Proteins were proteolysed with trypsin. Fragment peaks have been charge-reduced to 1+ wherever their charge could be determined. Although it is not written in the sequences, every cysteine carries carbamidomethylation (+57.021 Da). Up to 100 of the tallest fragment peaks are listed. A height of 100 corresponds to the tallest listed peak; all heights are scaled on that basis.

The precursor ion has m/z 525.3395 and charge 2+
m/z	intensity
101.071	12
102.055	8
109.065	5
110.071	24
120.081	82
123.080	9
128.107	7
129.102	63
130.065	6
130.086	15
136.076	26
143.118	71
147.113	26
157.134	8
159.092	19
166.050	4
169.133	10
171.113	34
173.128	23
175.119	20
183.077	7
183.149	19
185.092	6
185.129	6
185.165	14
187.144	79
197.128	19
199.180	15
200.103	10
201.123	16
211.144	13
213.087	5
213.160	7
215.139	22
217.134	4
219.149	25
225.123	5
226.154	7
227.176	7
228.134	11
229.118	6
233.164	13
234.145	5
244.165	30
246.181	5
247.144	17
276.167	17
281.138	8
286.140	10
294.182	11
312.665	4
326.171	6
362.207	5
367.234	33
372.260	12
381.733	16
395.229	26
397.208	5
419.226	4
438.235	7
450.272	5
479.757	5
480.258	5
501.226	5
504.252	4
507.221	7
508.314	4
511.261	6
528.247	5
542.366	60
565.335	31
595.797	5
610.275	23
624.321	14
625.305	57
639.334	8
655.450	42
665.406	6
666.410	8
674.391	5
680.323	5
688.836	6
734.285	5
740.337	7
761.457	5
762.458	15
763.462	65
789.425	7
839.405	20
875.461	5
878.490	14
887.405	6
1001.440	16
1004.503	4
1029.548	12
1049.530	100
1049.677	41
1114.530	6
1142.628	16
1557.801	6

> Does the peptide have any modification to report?
Yes, namely cyclisation to pyroglutamate on the N-terminus.

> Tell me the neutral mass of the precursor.
The neutral mass is 1048.664 Da, from (m/z − 1.00728) × 2.

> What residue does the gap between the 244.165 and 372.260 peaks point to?
Subtraction gives 128.095, which matches the residue mass of lysine (K) (128.095).

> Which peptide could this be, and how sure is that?
[Gln->pyro-Glu]-QLGLLGIKPK
How sure: very strong

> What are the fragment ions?
101.071 [immonium Q] | 129.102 [y1-H2O] | 130.086 [y1-NH3] | 147.113 [y1] | 197.128 [a2] | 225.123 [b2] | 226.154 [y2-H2O] | 244.165 [y2] | 367.234 [a4] | 372.260 [y3] | 395.229 [b4] | 508.314 [b5] | 542.366 [y5] | 565.335 [b6] | 655.450 [y6] | 1049.677 [prec]